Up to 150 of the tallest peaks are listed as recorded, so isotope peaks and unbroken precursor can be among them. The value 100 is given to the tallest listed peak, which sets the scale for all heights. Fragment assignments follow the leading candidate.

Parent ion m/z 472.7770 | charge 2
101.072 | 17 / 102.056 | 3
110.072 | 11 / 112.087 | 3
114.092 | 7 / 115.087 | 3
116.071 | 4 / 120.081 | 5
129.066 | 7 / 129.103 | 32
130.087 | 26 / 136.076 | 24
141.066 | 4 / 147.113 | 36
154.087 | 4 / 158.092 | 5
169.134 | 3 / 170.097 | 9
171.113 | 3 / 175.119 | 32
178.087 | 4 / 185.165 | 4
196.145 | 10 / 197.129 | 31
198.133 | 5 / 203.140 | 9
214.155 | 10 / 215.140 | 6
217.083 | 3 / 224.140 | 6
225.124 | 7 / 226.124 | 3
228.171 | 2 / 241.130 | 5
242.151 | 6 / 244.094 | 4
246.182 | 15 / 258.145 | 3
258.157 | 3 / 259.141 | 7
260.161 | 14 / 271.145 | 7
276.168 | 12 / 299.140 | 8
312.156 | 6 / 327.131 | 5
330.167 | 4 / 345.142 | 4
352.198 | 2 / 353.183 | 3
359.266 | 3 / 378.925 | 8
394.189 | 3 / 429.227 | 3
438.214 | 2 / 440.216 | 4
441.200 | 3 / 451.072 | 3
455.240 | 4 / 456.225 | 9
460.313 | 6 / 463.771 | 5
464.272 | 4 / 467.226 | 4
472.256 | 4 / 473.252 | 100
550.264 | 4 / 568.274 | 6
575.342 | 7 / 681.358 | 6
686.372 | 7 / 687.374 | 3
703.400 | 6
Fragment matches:
| m/z | ion |
|---|---|
| 147.11 | y1 |
| 246.18 | y2 |
| 359.27 | y3 |
| 460.31 | y4 |
| 575.34 | y5 |
| 703.40 | y6 |
| 242.15 | b2 |
| 129.10 | y1-H2O |
| 130.09 | y1-NH3 |
| 228.17 | y2-H2O |
| 686.37 | y6-NH3 |
| 224.14 | b2-H2O |
| 225.12 | b2-NH3 |
| 353.18 | b3-NH3 |
| 467.23 | b4-H2O |
| 568.27 | b5-H2O |
| 681.36 | b6-H2O |
| 101.07 | a1 |
| 214.16 | a2 |
| 463.77 | parent-H2O++ |
| 312.16 | int(DTL-H2O) |
| 327.13 | int(QDT-H2O) |
| 330.17 | int(DTL) |
| 345.14 | int(QDT) |
| 464.27 | parent-H2O++ isotope |
| 687.37 | y6-NH3 isotope |
Plausible peptides:
1) QLQDTLVK, probability 0.99
Modifications: none | Molecular formula: C41H73N11O14 | Calculated monoisotopic mass: 943.5338 Da | Mass error: +5.9 ppm | Explained intensity: 36% | Bonds covered: 6 of 7 | Protein: Fibrinogen beta chain (FGB, F6PH38) | Protein's organism: Equus caballus | Cleavage: one end was not made by the enzyme

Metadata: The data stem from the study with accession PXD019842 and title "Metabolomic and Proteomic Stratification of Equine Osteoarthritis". Organism: Equus caballus. The sample: material: synovial fluid; extract: ProteoMiner depleted. Digestion protease: trypsin. The mass spectrometer used for acquisition was Q Exactive.